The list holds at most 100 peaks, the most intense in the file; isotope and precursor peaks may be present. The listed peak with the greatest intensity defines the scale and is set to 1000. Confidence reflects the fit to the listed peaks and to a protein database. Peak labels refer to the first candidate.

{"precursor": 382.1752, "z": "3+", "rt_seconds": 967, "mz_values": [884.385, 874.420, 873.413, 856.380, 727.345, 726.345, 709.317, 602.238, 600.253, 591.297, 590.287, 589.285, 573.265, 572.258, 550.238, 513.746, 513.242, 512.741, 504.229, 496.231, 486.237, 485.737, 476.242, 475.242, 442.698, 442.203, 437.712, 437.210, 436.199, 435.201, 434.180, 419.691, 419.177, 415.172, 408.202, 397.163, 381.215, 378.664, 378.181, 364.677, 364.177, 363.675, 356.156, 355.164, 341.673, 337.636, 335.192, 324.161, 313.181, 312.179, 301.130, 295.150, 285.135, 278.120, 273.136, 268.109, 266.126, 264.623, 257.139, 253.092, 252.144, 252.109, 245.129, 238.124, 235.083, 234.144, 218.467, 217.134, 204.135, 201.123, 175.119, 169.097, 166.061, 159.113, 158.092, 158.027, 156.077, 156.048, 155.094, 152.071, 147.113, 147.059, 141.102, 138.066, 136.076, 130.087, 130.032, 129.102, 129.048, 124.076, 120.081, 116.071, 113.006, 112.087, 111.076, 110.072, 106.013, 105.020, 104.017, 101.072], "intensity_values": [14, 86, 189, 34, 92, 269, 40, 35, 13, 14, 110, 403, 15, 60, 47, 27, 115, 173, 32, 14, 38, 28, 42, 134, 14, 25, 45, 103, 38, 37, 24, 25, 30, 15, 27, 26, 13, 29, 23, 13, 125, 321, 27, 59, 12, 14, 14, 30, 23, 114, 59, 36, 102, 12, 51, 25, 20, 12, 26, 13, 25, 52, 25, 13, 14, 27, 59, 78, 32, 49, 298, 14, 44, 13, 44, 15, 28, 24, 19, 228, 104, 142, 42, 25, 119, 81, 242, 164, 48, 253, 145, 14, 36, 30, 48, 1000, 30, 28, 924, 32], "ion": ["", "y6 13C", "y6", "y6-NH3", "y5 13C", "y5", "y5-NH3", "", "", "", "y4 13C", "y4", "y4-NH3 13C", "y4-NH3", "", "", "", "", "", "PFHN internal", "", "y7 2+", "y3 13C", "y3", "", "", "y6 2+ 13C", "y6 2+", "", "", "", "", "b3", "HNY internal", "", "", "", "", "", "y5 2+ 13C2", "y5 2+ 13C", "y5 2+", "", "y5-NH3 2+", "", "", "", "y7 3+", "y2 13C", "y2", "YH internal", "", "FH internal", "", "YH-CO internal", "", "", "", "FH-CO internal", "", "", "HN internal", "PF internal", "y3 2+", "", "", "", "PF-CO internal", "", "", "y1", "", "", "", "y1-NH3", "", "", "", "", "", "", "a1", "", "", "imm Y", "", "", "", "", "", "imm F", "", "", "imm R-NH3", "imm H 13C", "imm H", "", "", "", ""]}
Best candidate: C[Propionamide]PFHNYHR (very high, 99%)
Molecular formula: C51H69N17O12S
Matched intensity: 56%
Cleavages seen: 7 of 7
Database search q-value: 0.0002
Order taken from the database: none

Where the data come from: Protease: trypsin. Mass spectrometer used: Q Exactive.